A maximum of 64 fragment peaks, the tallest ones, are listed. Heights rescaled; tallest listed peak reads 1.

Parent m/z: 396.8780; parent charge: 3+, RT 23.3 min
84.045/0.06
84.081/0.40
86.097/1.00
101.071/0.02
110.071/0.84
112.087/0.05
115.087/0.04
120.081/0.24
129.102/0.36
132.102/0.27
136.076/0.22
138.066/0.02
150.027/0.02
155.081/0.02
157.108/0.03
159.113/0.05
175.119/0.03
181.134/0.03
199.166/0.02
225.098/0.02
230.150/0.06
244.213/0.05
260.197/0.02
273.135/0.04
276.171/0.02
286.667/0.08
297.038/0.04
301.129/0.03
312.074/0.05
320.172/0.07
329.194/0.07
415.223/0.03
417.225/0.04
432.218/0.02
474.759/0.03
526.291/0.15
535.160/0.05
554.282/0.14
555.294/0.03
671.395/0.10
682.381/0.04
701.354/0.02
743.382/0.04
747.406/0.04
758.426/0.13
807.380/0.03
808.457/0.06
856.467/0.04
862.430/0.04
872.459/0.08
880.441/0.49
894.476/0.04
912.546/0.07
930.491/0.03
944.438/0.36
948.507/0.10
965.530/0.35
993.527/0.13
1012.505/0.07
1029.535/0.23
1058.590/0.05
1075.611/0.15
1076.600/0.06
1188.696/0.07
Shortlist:
#1 HYRPKM(ox)DLL [0.99]
Calculated monoisotopic mass: 1187.6121 Da; Mass error: +0.0 ppm; Share of listed intensity explained: 55%; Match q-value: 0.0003; From protein: Polycomb group RING finger protein 3 (PCGF3, Q3KNV8); Residues: 234-242; Residues whose order the peaks leave open: R3-P4, M6-D7
Fragment annotation:
132.102	y1+
526.291	y8++
301.129	b2+
554.282	b4+
682.381	b5+
944.438	b7+
880.441	b7-CH4SO+
993.527	b8-CH4SO+
273.135	a2+
84.081	immonium K-NH3
86.097	immonium L/I
110.071	immonium H
112.087	immonium R-NH3
136.076	immonium Y
Apparently also in the isolation window: RYPHFKTKI (3+, m/z 397.23): y2+ 260.197, b2+ 320.172, b3+ 417.225, b5+ 701.354, b7+ 930.491, b8+ 1058.590

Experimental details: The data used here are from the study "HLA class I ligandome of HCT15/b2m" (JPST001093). The sample originates from Homo sapiens. Immunopeptidomics study profiling the HLA class I ligandome (peptides presented by HLA class I) of the colorectal cancer cell line HCT15 carrying beta-2-microglobulin (HCT15/b2m). HLA class I complexes were immunoprecipitated with the W6/32 antibody and the eluted peptides analysed by LC-MS/MS; a single run is deposited. These are peptides measured without any protease digest. Which instrument? Q Exactive.